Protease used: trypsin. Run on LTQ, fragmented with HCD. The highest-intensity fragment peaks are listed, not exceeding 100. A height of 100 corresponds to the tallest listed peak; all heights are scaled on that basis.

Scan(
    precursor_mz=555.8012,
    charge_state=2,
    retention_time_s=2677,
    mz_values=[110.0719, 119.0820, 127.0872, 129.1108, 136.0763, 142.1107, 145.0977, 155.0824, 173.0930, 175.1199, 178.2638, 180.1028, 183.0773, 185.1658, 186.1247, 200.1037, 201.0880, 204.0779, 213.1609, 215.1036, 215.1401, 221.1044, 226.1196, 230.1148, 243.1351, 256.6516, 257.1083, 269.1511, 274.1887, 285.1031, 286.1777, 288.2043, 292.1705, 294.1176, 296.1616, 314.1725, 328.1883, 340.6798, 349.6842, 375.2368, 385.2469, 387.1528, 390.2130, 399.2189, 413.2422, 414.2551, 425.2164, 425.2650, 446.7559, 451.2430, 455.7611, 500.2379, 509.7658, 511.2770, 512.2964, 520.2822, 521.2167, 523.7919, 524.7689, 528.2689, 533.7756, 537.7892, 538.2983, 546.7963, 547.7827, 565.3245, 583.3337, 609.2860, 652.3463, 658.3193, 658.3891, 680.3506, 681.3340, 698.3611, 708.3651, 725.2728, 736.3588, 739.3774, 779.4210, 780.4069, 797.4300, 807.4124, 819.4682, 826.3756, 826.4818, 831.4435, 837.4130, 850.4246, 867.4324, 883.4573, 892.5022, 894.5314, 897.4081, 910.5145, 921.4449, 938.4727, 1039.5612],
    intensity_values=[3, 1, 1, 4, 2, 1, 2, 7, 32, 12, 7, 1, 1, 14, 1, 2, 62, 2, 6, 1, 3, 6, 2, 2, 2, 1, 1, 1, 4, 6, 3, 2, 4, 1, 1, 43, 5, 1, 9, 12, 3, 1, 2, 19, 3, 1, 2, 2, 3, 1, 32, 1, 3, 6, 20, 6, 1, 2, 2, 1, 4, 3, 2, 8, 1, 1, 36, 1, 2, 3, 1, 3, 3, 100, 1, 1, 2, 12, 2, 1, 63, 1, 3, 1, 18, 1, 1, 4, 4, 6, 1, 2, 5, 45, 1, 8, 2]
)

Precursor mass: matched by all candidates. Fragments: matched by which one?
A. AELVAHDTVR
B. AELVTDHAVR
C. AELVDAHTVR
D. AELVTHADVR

C

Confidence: 99%
Assignments:
110.07: imm. H
173.09: a2
175.12: y1
183.08: b2-H2O
185.17: int(LV-CO)
201.09: b2
213.16: int(LV)
215.10: int(VD)
215.14: int(EL-CO)
243.14: int(EL)
274.19: y2
286.18: a3
292.17: y5 2+
296.16: b3-H2O
314.17: b3
328.19: int(LVD)
340.68: y6-H2O 2+
349.68: y6 2+
375.24: y3
385.25: a4
390.21: y7-H2O 2+
399.22: y7 2+
413.24: b4
446.76: y8-H2O 2+
455.76: y8 2+
511.28: y9-H2O 2+
512.30: y4
520.28: y9 2+
528.27: b5
546.80: parent-H2O 2+
565.32: y5-H2O
583.33: y5
680.35: y6-H2O
681.33: y6-NH3
698.36: y6
736.36: b7
779.42: y7-H2O
780.41: y7-NH3
797.43: y7
837.41: b8
892.50: y8-H2O
910.51: y8
1039.56: y9